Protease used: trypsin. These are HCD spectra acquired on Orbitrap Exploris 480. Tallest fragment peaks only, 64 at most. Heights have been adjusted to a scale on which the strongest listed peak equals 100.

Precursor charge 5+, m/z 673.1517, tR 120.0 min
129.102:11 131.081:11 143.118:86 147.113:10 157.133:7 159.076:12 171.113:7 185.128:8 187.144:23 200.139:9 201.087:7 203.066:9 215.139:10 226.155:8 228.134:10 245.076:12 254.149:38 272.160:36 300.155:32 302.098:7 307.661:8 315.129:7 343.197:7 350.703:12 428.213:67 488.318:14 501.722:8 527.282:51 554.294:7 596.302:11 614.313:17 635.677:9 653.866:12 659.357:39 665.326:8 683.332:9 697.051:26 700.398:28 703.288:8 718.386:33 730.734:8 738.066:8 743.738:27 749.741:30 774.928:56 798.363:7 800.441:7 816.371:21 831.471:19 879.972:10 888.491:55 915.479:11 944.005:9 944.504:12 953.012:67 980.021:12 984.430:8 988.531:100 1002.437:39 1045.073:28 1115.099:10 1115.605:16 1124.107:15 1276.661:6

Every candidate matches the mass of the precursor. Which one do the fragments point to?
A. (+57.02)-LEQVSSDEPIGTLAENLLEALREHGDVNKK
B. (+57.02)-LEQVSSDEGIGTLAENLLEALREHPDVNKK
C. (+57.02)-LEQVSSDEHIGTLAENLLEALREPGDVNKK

Choose B, (+57.02)-LEQVSSDEGIGTLAENLLEALREHPDVNKK. Matched b and y ions per candidate: 8 for A, 25 for B and 8 for C.

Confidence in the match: very likely
Ion assignments: y1-H2O at 129.102; int GT-CO at 131.081; a1 at 143.118; y1 at 147.113; int LA-CO at 157.133; int GT at 159.076; b1 at 171.113; int LA at 185.128; int TL-CO at 187.144; int QV-CO at 200.139; int AE at 201.087; int SD at 203.066; int TL at 215.139; int QV at 228.134; int DE at 245.076; a2 at 272.160; b2 at 300.155; int DEG at 302.098; int AEN at 315.129; int GTLA at 343.197; y6(2+) at 350.703; b3 at 428.213; y4 at 488.318; b4 at 527.282; int PDVNK at 554.294; b5-H2O at 596.302; b5 at 614.313; y16(3+) at 635.677; y11(2+) at 653.866; y17(3+) at 659.357; b6-H2O at 683.332; y18(3+) at 697.051; y6 at 700.398; y12(2+) at 718.386; y19(3+) at 730.734; y20(3+) at 749.741; y13(2+) at 774.928; b7-H2O at 798.363; b7 at 816.371; y14(2+) at 831.471; y15-NH3(2+) at 879.972; y15(2+) at 888.491; y16-H2O(2+) at 944.005; y16-NH3(2+) at 944.504; y16(2+) at 953.012; y17-NH3(2+) at 980.021; b9-H2O at 984.430; y17(2+) at 988.531; b9 at 1002.437; y18(2+) at 1045.073; y20-H2O(2+) at 1115.099; y20-H2O(2+) iso1 at 1115.605; y20(2+) at 1124.107